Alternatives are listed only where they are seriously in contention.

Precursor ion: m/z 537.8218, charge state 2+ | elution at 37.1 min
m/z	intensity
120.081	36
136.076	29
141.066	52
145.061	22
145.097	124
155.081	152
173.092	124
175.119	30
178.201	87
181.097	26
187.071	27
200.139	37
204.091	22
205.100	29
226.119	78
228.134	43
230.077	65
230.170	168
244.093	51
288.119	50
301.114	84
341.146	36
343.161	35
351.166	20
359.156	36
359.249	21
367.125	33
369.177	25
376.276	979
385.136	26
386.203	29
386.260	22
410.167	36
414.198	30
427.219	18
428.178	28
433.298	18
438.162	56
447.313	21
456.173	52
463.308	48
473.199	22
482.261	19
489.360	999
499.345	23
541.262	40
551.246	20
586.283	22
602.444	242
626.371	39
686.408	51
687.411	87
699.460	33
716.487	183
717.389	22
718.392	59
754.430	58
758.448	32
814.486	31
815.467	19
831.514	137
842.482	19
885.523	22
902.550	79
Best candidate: ATADNLIK(tmt)
How sure: 0.99
Chemical formula: C44[13C]4H84N11[15N]O15 | Explained intensity: 76% | Backbone bonds with an ion: 6 of 7 | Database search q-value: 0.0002 | Source protein: Enoyl-CoA delta isomerase 1, mitochondrial (Eci1, P42125) | Protein positions: 248-255
Fragment ions:
120.081	36	n/a
136.076	29	n/a
141.066	52	n/a
145.061	22	n/a
145.097	124	a2
155.081	152	b2-H2O
173.092	124	b2
175.119	30	n/a
178.201	87	n/a
181.097	26	n/a
187.071	27	int. AD
200.139	37	int. NL-CO
204.091	22	n/a
205.100	29	n/a
226.119	78	b3-H2O
228.134	43	int. NL
230.077	65	int. DN
230.170	168	cleaved tag
244.093	51	n/a
288.119	50	int. TAD
301.114	84	int. ADN
341.146	36	b4-H2O
343.161	35	int. DNL
351.166	20	n/a
359.156	36	b4
359.249	21	y1-NH3
367.125	33	n/a
369.177	25	n/a
376.276	979	y1
385.136	26	n/a
386.203	29	n/a
386.260	22	n/a
410.167	36	n/a
414.198	30	int. ADNL
427.219	18	n/a
428.178	28	n/a
433.298	18	n/a
438.162	56	n/a
447.313	21	n/a
456.173	52	b5-NH3
463.308	48	n/a
473.199	22	b5
482.261	19	n/a
489.360	999	y2
499.345	23	n/a
541.262	40	n/a
551.246	20	n/a
586.283	22	b6
602.444	242	y3
626.371	39	n/a
686.408	51	n/a
687.411	87	n/a
699.460	33	y4-NH3
716.487	183	y4
717.389	22	n/a
718.392	59	n/a
754.430	58	n/a
758.448	32	n/a
814.486	31	y5-NH3
815.467	19	n/a
831.514	137	y5
842.482	19	n/a
885.523	22	y6-NH3
902.550	79	y6

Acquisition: Biological source: Mus musculus. Conditions of this sample: run type: fraction series; material: liver; genotype: Hlcs floxed; time: 24 h fasted; tmt mix: eGFP-injected control and iCre-injected Hlcs liver knockout; fraction: 24. Digested with trypsin. These are HCD spectra acquired on Orbitrap Fusion Lumos.